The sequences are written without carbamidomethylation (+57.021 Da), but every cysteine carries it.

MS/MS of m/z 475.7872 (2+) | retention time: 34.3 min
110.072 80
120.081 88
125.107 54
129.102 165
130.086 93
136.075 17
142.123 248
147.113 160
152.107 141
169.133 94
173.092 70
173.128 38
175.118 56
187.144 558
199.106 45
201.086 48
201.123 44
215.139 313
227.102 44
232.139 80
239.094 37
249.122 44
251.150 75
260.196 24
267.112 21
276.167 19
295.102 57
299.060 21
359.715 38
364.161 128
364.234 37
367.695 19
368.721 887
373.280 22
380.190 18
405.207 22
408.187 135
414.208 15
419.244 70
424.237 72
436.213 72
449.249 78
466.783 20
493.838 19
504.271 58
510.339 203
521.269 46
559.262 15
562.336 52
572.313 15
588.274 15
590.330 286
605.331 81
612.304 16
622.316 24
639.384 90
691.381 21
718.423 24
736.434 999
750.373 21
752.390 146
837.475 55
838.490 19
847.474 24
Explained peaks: y6 736.434, y6²⁺ 368.721, a2 187.144, b2 215.139, int PEHLI 590.330, y4 510.339, y1-H2O 129.102, y1 147.113, int PEH 364.161, y1-NH3 130.086, y5 639.384, imm(H) 110.072, int HL 251.150, y7²⁺ 419.244, y7 837.475, int TP 199.106, int PE 227.102, y6-H2O²⁺ 359.715, int HLI 364.234, y2 260.196, y6-H2O 718.423, y3 373.280, b6 691.381, precursor-H2O²⁺ 466.783, int EHL 380.190
Suggested sequence: LTPEHLIK
Estimated confidence: very strong
Other contenders: -
Molecular formula: C44H75N11O12 | Monoisotopic mass: 949.5597 Da | Share of listed intensity explained: 68% | Bond coverage: 7 of 7 | Protein match: E1A-binding protein p400 (EP400, Q96L91) | Species: Homo sapiens | Measured neutral mass: 949.560 Da

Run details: Sample from Homo sapiens. Peptides were generated by digestion with trypsin. The peptide ions were fragmented by HCD.